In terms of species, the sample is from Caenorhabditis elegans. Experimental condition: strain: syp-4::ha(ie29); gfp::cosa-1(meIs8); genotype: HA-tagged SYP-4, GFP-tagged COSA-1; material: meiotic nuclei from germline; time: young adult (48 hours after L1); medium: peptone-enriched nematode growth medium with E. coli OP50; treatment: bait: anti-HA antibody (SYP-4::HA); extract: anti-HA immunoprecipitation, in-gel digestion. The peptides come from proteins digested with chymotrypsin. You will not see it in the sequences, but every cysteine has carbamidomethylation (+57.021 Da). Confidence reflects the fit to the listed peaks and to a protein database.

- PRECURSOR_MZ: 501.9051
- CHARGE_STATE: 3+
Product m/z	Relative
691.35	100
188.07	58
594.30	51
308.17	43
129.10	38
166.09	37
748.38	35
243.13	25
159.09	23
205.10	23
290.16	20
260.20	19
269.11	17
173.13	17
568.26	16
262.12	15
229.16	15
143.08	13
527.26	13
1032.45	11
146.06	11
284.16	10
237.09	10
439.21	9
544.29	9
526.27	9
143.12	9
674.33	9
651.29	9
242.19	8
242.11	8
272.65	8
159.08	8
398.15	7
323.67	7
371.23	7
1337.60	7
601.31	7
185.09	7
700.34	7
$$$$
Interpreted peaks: {"166.09": "y(1)+ +F", "594.30": "y(5)+", "691.35": "y(6)+ +P", "748.38": "y(7)+ +G", "308.17": "b(3)+ +GIH", "439.21": "b(4)+ +M", "568.26": "b(5)+ +E", "262.12": "y(2)-H2O+", "674.33": "y(6)-NH3+", "290.16": "b(3)-H2O+", "651.29": "b(6)-H2O+", "143.12": "a(2)+", "242.11": "internal SGP", "269.11": "internal HM", "398.15": "internal HME", "526.27": "internal PGRTN"}
Suggested sequence: GIHMETSGPGRTNF (prob. 0.99)
Modifications: none
Molecular formula: C63H98N20O21S
Mass error: -0.1 ppm
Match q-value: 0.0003
Species: Caenorhabditis elegans